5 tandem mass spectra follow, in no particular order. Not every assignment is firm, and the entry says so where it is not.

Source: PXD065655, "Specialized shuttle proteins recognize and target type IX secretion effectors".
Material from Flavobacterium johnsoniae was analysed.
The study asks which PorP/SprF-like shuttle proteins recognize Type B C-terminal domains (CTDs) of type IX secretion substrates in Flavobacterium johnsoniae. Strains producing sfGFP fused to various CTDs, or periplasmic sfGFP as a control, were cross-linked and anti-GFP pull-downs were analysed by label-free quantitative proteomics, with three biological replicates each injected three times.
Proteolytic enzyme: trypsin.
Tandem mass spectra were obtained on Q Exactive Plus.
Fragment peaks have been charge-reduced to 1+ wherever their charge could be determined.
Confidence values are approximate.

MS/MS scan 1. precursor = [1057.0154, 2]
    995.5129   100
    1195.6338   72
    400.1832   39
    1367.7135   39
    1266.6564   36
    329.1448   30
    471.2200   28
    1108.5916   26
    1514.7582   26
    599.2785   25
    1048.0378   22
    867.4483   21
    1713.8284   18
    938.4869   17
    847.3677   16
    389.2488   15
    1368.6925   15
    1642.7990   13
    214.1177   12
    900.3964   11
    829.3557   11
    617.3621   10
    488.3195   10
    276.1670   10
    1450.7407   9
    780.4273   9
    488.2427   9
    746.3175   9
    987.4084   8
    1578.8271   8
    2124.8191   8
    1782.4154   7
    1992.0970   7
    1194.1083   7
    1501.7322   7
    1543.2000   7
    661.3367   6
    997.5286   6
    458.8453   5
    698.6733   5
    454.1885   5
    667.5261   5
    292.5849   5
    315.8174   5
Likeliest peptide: [Carbamidomethyl]-VGDAAQM[Oxidation]TASLGASYEVLTR (moderate); else VGD[Carbamidomethyl]AAQM[Oxidation]TASLGASYEVLTR (very weak)
Same sequence; the site is what is uncertain.
Matched peaks (first sequence):
    995.5129   100 <y9+>
    1195.6338   72 <y11+>
    400.1832   39 <b4+>
    1367.7135   39 <y13+>
    1266.6564   36 <y12+>
    329.1448   30 <b3+>
    471.2200   28 <b5+>
    1108.5916   26 <y10+>
    1514.7582   26 <y14+>
    599.2785   25 <b6+>
    1048.0378   22 <unknown>
    867.4483   21 <y7+>
    1713.8284   18 <y16+>
    938.4869   17 <y8+>
    847.3677   16 <b8+>
    389.2488   15 <y3+>
    1368.6925   15 <unknown>
    1642.7990   13 <y15+>
    214.1177   12 <b2+>
    900.3964   11 <b9-H2O+>
    829.3557   11 <b8-H2O+>
    617.3621   10 <y5+>
    488.3195   10 <y4+>
    276.1670   10 <y2+>
    1450.7407   9 <unknown>
    780.4273   9 <y6+>
    488.2427   9 <unknown>
    746.3175   9 <b7+>
    987.4084   8 <b10-H2O+>
    1578.8271   8 <unknown>
    2124.8191   8 <unknown>
    1782.4154   7 <unknown>
    1992.0970   7 <unknown>
    1194.1083   7 <unknown>
    1501.7322   7 <unknown>
    1543.2000   7 <unknown>
    661.3367   6 <unknown>
    997.5286   6 <unknown>
    458.8453   5 <unknown>
    698.6733   5 <unknown>
    454.1885   5 <unknown>
    667.5261   5 <unknown>
    292.5849   5 <unknown>
    315.8174   5 <unknown>

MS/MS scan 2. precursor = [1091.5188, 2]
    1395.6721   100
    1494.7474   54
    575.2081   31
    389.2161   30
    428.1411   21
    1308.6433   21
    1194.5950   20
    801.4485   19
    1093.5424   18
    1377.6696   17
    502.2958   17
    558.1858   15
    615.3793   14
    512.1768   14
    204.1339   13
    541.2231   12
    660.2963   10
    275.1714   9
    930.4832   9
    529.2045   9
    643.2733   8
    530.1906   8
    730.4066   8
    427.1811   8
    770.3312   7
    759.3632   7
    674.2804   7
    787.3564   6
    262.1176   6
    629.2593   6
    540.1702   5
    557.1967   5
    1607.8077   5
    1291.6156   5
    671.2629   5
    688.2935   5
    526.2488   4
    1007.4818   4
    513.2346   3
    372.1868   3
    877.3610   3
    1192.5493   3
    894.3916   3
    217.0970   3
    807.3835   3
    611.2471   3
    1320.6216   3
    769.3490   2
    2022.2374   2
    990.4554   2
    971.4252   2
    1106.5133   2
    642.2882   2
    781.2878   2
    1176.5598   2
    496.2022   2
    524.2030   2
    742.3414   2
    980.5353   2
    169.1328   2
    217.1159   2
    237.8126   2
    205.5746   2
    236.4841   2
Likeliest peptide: FND[Dehydrated]TDIVSNTYEADLINAGK (weak); else FNDTD[Dehydrated]IVSNTYEADLINAGK (weak); else FNDT[Dehydrated]DIVSNTYEADLINAGK (very weak)
Same sequence; the site is what is uncertain.
Matched peaks (first sequence):
    1395.6721   100 <y13+>
    1494.7474   54 <y14+>
    575.2081   31 <b5+>
    389.2161   30 <y4+>
    428.1411   21 <internal-ND[Dehydrated]TD>
    1308.6433   21 <y12+>
    1194.5950   20 <y11+>
    801.4485   19 <y8+>
    1093.5424   18 <y10+>
    1377.6696   17 <y13-H2O+>
    502.2958   17 <y5+>
    558.1858   15 <b5-NH3+>
    615.3793   14 <y6+>
    512.1768   14 <unknown>
    204.1339   13 <y2+>
    541.2231   12 <unknown>
    660.2963   10 <a6+>
    275.1714   9 <y3+>
    930.4832   9 <y9+>
    529.2045   9 <unknown>
    643.2733   8 <unknown>
    530.1906   8 <unknown>
    730.4066   8 <y7+>
    427.1811   8 <internal-D[Dehydrated]TDI>
    770.3312   7 <b7-NH3+>
    759.3632   7 <a7+>
    674.2804   7 <unknown>
    787.3564   6 <b7+>
    262.1176   6 <b2+>
    629.2593   6 <unknown>
    540.1702   5 <unknown>
    557.1967   5 <b5-H2O+>
    1607.8077   5 <y15+>
    1291.6156   5 <y12-NH3+>
    671.2629   5 <b6-NH3+>
    688.2935   5 <b6+>
    526.2488   4 <unknown>
    1007.4818   4 <unknown>
    513.2346   3 <unknown>
    372.1868   3 <y4-NH3+>
    877.3610   3 <unknown>
    1192.5493   3 <unknown>
    894.3916   3 <unknown>
    217.0970   3 <unknown>
    807.3835   3 <unknown>
    611.2471   3 <unknown>
    1320.6216   3 <unknown>
    769.3490   2 <b7-H2O+>
    2022.2374   2 <unknown>
    990.4554   2 <unknown>
    971.4252   2 <b9-NH3+>
    1106.5133   2 <unknown>
    642.2882   2 <unknown>
    781.2878   2 <unknown>
    1176.5598   2 <unknown>
    496.2022   2 <unknown>
    524.2030   2 <unknown>
    742.3414   2 <unknown>
    980.5353   2 <unknown>
    169.1328   2 <unknown>
    217.1159   2 <unknown>
    237.8126   2 <unknown>
    205.5746   2 <unknown>
    236.4841   2 <unknown>

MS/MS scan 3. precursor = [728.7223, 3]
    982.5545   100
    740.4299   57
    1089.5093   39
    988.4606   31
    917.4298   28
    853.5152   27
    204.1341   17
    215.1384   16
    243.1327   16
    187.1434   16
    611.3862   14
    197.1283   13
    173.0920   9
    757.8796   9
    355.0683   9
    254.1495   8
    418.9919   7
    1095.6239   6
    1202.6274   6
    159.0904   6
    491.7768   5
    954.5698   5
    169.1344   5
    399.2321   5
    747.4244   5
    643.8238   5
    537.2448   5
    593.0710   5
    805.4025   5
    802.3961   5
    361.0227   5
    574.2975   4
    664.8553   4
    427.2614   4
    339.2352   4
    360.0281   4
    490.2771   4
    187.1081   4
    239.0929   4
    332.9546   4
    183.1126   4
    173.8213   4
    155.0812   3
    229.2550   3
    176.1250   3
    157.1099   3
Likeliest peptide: RIELVELEITADNNEQIK[Carbamidomethyl] (weak); else RIELVELEITADNNE[Carbamidomethyl]QIK (very weak)
Same sequence; the site is what is uncertain.
Matched peaks (first sequence):
    982.5545   100 <b8+>
    740.4299   57 <b6+>
    1089.5093   39 <y9+>
    988.4606   31 <y8+>
    917.4298   28 <y7+>
    853.5152   27 <b7+>
    204.1341   17 <y1+>
    215.1384   16 <internal-IT>
    243.1327   16 <internal-IE>
    187.1434   16 <internal-IT-CO>
    611.3862   14 <b5+>
    197.1283   13 <internal-IT-H2O>
    173.0920   9 <internal-TA>
    757.8796   9 <unknown>
    355.0683   9 <unknown>
    254.1495   8 <unknown>
    418.9919   7 <unknown>
    1095.6239   6 <b9+>
    1202.6274   6 <unknown>
    159.0904   6 <unknown>
    491.7768   5 <b8++>
    954.5698   5 <unknown>
    169.1344   5 <unknown>
    399.2321   5 <b3+>
    747.4244   5 <unknown>
    643.8238   5 <unknown>
    537.2448   5 <unknown>
    593.0710   5 <unknown>
    805.4025   5 <unknown>
    802.3961   5 <y6+>
    361.0227   5 <unknown>
    574.2975   4 <unknown>
    664.8553   4 <unknown>
    427.2614   4 <b7++>
    339.2352   4 <unknown>
    360.0281   4 <unknown>
    490.2771   4 <unknown>
    187.1081   4 <y1-NH3+>
    239.0929   4 <unknown>
    332.9546   4 <unknown>
    183.1126   4 <unknown>
    173.8213   4 <unknown>
    155.0812   3 <internal-TA-H2O>
    229.2550   3 <unknown>
    176.1250   3 <unknown>
    157.1099   3 <unknown>

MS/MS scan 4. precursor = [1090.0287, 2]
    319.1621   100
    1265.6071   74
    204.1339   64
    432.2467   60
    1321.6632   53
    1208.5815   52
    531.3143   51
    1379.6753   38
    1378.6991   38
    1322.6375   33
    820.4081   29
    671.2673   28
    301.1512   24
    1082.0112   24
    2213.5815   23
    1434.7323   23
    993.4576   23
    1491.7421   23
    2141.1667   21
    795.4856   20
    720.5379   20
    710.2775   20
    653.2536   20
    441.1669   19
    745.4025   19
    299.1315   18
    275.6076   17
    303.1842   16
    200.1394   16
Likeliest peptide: TGANE[Carbamidomethyl]NTIINFSDDVVIDGK (very weak); else TGANENTIINFSD[Carbamidomethyl]DVVIDGK (very weak)
Same sequence; the site is what is uncertain.
Matched peaks (first sequence):
    319.1621   100 <y3+>
    1265.6071   74 <unknown>
    204.1339   64 <y2+>
    432.2467   60 <y4+>
    1321.6632   53 <y12+>
    1208.5815   52 <y11+>
    531.3143   51 <y5+>
    1379.6753   38 <unknown>
    1378.6991   38 <unknown>
    1322.6375   33 <unknown>
    820.4081   29 <unknown>
    671.2673   28 <unknown>
    301.1512   24 <y3-H2O+>
    1082.0112   24 <unknown>
    2213.5815   23 <unknown>
    1434.7323   23 <y13+>
    993.4576   23 <unknown>
    1491.7421   23 <unknown>
    2141.1667   21 <unknown>
    795.4856   20 <unknown>
    720.5379   20 <unknown>
    710.2775   20 <unknown>
    653.2536   20 <unknown>
    441.1669   19 <unknown>
    745.4025   19 <y7+>
    299.1315   18 <unknown>
    275.6076   17 <unknown>
    303.1842   16 <unknown>
    200.1394   16 <unknown>

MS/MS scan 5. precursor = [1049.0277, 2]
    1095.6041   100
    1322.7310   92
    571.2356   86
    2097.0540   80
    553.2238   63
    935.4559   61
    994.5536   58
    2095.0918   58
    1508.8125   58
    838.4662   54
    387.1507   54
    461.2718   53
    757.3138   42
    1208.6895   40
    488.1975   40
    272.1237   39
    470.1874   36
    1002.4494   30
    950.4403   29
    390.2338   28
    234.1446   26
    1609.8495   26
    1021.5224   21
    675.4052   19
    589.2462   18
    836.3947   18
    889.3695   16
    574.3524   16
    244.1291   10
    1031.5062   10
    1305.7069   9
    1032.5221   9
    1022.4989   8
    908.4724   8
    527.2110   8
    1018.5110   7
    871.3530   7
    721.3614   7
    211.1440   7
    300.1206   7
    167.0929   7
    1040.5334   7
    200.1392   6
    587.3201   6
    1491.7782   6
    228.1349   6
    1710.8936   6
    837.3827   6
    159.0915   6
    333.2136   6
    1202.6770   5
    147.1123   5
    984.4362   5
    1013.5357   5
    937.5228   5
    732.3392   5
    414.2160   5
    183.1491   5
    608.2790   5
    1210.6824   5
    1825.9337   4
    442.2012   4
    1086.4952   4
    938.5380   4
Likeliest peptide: [Carbamidomethyl]-VDDTTWNLTGVYTIAGVSK (weak); else VD[Carbamidomethyl]DTTWNLTGVYTIAGVSK (very weak)
Same sequence; the site is what is uncertain.
Matched peaks (first sequence):
    1095.6041   100 <y11+>
    1322.7310   92 <y13+>
    571.2356   86 <b5-H2O+>
    2097.0540   80 <parent+>
    553.2238   63 <unknown>
    935.4559   61 <unknown>
    994.5536   58 <y10+>
    2095.0918   58 <unknown>
    1508.8125   58 <y14+>
    838.4662   54 <y8+>
    387.1507   54 <b3+>
    461.2718   53 <y5+>
    757.3138   42 <b6-H2O+>
    1208.6895   40 <y12+>
    488.1975   40 <b4+>
    272.1237   39 <b2+>
    470.1874   36 <b4-H2O+>
    1002.4494   30 <b8+>
    950.4403   29 <unknown>
    390.2338   28 <y4+>
    234.1446   26 <y2+>
    1609.8495   26 <y15+>
    1021.5224   21 <unknown>
    675.4052   19 <y7+>
    589.2462   18 <b5+>
    836.3947   18 <unknown>
    889.3695   16 <b7+>
    574.3524   16 <y6+>
    244.1291   10 <a2+>
    1031.5062   10 <unknown>
    1305.7069   9 <y13-NH3+>
    1032.5221   9 <unknown>
    1022.4989   8 <unknown>
    908.4724   8 <unknown>
    527.2110   8 <unknown>
    1018.5110   7 <unknown>
    871.3530   7 <b7-H2O+>
    721.3614   7 <unknown>
    211.1440   7 <unknown>
    300.1206   7 <unknown>
    167.0929   7 <unknown>
    1040.5334   7 <unknown>
    200.1392   6 <internal-NL-CO>
    587.3201   6 <unknown>
    1491.7782   6 <y14-NH3+>
    228.1349   6 <internal-NL>
    1710.8936   6 <y16+>
    837.3827   6 <unknown>
    159.0915   6 <immonium W>
    333.2136   6 <y3+>
    1202.6770   5 <unknown>
    147.1123   5 <y1+>
    984.4362   5 <b8-H2O+>
    1013.5357   5 <unknown>
    937.5228   5 <unknown>
    732.3392   5 <unknown>
    414.2160   5 <internal-WNL>
    183.1491   5 <unknown>
    608.2790   5 <unknown>
    1210.6824   5 <unknown>
    1825.9337   4 <y17+>
    442.2012   4 <unknown>
    1086.4952   4 <unknown>
    938.5380   4 <unknown>